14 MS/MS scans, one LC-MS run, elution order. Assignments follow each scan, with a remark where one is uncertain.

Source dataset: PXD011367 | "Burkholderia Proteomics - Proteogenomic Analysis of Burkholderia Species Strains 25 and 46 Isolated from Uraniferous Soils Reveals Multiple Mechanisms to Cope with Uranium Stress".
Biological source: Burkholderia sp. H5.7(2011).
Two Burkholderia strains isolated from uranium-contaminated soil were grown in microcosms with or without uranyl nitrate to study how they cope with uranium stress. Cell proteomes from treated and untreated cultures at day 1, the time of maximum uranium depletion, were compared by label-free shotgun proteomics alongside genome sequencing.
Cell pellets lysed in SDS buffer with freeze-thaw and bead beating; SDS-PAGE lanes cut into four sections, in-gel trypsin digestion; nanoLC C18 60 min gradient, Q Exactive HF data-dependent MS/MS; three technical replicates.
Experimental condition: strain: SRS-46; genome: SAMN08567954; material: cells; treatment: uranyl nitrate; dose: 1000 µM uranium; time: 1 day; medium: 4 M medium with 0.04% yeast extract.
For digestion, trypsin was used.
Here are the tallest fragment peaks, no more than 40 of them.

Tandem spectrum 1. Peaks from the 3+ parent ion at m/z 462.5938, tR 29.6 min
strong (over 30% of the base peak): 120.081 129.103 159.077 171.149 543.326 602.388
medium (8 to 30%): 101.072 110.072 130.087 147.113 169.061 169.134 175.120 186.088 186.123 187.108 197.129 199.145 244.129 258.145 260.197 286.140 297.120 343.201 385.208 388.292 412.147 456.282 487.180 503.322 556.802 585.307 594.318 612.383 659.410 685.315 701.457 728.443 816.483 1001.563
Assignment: VVE(+57.02)GQDVVDKIK (prob. 0.75)
Peak labels:
171.149  a2
129.103  y1-18
602.388  y5
503.322  y4
147.113  y1
199.145  b2
130.087  y1-17
385.208  b3
1001.563  y9
388.292  y3
816.483  y7
244.129  int. DK
286.140  int. VE(+57.02)
456.282  int. VDKI
260.197  y2
258.145  int. VE(+57.02)-28
186.088  int. GQ
487.180  int. E(+57.02)GQD
701.457  y6
585.307  y10-18^2
685.315  b6
101.072  Q immonium
594.318  y10^2
343.201  int. VDK

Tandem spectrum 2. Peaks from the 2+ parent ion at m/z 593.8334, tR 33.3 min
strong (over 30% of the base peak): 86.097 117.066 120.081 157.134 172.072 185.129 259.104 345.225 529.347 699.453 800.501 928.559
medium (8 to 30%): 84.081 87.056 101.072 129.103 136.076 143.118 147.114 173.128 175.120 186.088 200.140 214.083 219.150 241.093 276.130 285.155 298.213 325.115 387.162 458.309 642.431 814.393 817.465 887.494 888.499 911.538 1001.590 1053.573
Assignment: (+57.02)-SNQTGIAIGLR (prob. 0.65)
Peak labels:
86.097  L/I immonium
699.453  y7
800.501  y8
928.559  y9
529.347  y5
117.066  a1
259.104  b2
157.134  int. IA-28
345.225  y3
185.129  int. IA
175.120  y1
458.309  y4
387.162  b3
911.538  y9-17
642.431  y6
298.213  int. IAI
101.072  Q immonium
87.056  N immonium
241.093  b2-18

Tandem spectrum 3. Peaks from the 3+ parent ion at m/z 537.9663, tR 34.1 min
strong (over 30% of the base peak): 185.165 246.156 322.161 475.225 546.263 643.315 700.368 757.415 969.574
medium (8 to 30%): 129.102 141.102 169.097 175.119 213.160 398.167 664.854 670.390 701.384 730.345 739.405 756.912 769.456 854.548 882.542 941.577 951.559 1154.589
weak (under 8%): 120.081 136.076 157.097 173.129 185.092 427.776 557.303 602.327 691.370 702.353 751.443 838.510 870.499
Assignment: no reliable match

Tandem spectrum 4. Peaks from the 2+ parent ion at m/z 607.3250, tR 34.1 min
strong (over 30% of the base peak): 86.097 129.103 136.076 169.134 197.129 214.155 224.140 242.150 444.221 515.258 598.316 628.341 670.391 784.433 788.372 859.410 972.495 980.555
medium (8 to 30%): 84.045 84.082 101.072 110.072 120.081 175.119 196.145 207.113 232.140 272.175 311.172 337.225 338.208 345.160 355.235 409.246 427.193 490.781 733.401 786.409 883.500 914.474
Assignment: QLIAC(+57.02)LAPD(+57.02)R (prob. 0.70)
Peak labels:
859.410  y7
86.097  L/I immonium
972.495  y8
444.221  y3
515.258  y4
788.372  y6
214.155  a2
242.150  b2
598.316  p-18^2
628.341  y5
224.140  b2-18
338.208  b3-17
355.235  b3
84.045  Q-17 immonium
175.119  y1
427.193  y3-17
409.246  b4-17
101.072  a1
337.225  b3-18
345.160  int. IAC(+57.02)

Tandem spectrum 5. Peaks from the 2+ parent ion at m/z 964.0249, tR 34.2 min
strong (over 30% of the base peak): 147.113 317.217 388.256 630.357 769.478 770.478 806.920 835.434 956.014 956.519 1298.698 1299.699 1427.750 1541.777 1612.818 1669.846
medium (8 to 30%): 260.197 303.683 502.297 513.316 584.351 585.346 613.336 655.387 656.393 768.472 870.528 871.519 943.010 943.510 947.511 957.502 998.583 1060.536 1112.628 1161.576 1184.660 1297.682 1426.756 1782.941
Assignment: unassigned

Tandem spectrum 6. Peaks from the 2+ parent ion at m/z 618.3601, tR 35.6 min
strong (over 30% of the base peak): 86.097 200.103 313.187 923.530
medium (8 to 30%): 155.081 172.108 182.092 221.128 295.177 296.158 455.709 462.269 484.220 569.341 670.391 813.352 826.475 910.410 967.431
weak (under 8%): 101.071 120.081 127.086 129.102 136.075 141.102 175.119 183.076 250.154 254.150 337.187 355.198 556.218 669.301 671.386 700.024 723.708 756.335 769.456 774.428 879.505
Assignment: QAIPGVTPPVSR(+14.02) (prob. 0.65)
Peak labels:
923.530  y9
86.097  L/I immonium
200.103  b2
313.187  b3
569.341  y5
155.081  int. PG
182.092  b2-18
670.391  y6
462.269  y9^2
172.108  a2
295.177  b3-18
296.158  b3-17
826.475  y8
254.150  int. PGV
127.086  int. PG-28
183.076  b2-17
355.198  int. PGVT
101.071  a1
769.456  y7

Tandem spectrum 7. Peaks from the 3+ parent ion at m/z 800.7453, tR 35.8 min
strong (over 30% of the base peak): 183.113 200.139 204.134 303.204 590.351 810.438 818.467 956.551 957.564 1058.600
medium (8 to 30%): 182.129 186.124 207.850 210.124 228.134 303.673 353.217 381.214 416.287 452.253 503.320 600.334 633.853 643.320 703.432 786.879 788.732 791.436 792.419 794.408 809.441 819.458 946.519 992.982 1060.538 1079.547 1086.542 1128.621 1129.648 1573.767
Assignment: QVGIAKTEPGDENNQDISSLVGK at M+1 (prob. 0.90)
Peak labels:
200.139  a2
204.134  y2
590.351  y6
818.467  y8
810.438  b8-17
303.204  y3
228.134  b2
1086.542  y21^2
703.432  y7
786.879  y15^2
794.408  p-18^3
186.124  y2-18
381.214  b4-17
416.287  y4
1079.547  b11-17
946.519  y9
210.124  b2-18
503.320  y5
452.253  b5-17
643.320  y12-18^2
992.982  y19-17^2

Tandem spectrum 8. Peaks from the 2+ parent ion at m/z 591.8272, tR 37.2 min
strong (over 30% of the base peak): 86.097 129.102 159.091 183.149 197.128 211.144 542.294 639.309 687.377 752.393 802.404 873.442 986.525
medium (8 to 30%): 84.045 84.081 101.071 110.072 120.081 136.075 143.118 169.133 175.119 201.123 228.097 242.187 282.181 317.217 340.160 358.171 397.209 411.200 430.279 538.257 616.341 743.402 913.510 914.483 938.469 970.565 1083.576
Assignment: VPLAGAT(+27.99)DAIAR (prob. 0.85)
Peak labels:
873.442  y9
86.097  L/I immonium
542.294  y11^2
986.525  y10
183.149  int. PL-28
802.404  y8
197.128  b2
211.144  int. PL
175.119  y1
169.133  a2
282.181  int. PLA
430.279  y4
1083.576  y11

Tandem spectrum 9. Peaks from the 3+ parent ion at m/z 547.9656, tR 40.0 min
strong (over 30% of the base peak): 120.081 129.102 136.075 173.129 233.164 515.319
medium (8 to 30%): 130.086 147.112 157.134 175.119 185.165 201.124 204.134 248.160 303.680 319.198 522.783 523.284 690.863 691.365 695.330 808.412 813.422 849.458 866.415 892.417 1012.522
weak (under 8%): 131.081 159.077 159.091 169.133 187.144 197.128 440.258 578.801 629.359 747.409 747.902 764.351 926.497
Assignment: FIERVGFYNPVATK at M+1 (prob. 0.99)
Peak labels:
120.081  F immonium
129.102  y1-18
136.075  Y immonium
233.164  a2
515.319  y5
849.458  b7
147.112  y1
201.124  y4-17^2
691.365  y12^2 isotope
319.198  y3
690.863  y12^2
248.160  y2
130.086  y1-17
1012.522  b8
197.128  int. PV
629.359  y6
169.133  int. PV-28
747.409  y13^2

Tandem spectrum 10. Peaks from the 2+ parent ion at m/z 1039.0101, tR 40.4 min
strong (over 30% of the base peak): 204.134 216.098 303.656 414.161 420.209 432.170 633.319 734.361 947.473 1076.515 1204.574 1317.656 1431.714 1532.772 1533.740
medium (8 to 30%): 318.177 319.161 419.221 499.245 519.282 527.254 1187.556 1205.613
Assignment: NTTDITNLQENVTNVTN(+0.98)GK (prob. 0.95)
Peak labels:
432.170  b4
1532.772  y14
216.098  b2
734.361  y7
420.209  y4
1076.515  y10
1204.574  y11
414.161  b4-18
1431.714  y13
947.473  y9
633.319  y6
1317.656  y12
204.134  y2
1187.556  y11-17
319.161  y3
519.282  y5
527.254  b5-18

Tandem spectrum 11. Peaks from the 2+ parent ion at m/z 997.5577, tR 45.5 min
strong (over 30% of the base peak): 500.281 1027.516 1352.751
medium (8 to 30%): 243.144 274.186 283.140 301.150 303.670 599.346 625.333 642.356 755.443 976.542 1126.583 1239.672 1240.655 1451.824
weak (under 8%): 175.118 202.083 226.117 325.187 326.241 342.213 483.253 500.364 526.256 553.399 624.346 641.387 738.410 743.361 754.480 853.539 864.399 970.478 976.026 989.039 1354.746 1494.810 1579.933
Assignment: (+43.01)-ASVNKVILVGNLGADPEVR (prob. 0.45); or (+43.01)-ASVNKVIIVGNLGADPEVR (prob. 0.45)
I/L variants: identical fragment masses.
Peak labels under the best match:
500.281  y4
1352.751  y13
1027.516  y10
642.356  b6
1239.672  y12
243.144  int. NK
1126.583  y11
1451.824  y14
274.186  y2
755.443  b7
283.140  b3-18
301.150  b3
625.333  b6-17
989.039  p-17^2
202.083  b2
175.118  y1
743.361  y7
624.346  b6-18
970.478  y9
1494.810  b15
342.213  int. VNK
738.410  b7-17
1579.933  y15
526.256  b5-17
483.253  y4-17
326.241  int. VIL

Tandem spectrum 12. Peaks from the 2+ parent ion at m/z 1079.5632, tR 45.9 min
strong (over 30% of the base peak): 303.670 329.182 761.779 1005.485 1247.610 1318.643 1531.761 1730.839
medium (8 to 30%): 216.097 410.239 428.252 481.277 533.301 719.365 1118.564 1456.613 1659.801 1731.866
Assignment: GGTLVAQGAVADLAAQSDSVTGR(+14.02) (prob. 0.25); or GGTLVAQGAVADLAAQSD(+14.02)SVTGR (prob. 0.15)
The peaks do not settle the modification site.
Peak labels under the best match:
1531.761  y16
1005.485  y10
1730.839  y18
329.182  b4
1118.564  y11
410.239  b5-18
533.301  y5
1659.801  y17
428.252  b5
216.097  b3
481.277  b6-18

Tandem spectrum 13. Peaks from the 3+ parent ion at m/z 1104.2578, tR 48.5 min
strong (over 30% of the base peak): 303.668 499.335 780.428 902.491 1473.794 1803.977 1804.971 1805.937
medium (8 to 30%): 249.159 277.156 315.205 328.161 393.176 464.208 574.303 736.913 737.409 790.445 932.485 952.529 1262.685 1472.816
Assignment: IYTQAQQVFAQQVPFSPIANSTVYQPVRK at M+2 (prob. 0.85)
Peak labels:
1804.971  y16 isotope
902.491  y16^2
1803.977  y16
780.428  y14^2
499.335  y4
1472.816  y13
737.409  y13^2 isotope
328.161  int. QAQ
277.156  b2
932.485  b8
1262.685  y11
790.445  y6
736.913  y13^2
249.159  a2
393.176  int. YTQ

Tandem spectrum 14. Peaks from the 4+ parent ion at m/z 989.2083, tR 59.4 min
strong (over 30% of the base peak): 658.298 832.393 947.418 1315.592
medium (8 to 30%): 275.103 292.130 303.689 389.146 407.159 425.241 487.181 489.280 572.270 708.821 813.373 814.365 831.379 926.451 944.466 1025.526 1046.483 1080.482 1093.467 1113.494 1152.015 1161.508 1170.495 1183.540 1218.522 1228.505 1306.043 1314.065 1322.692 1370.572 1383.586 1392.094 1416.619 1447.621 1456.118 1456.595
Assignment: no confident match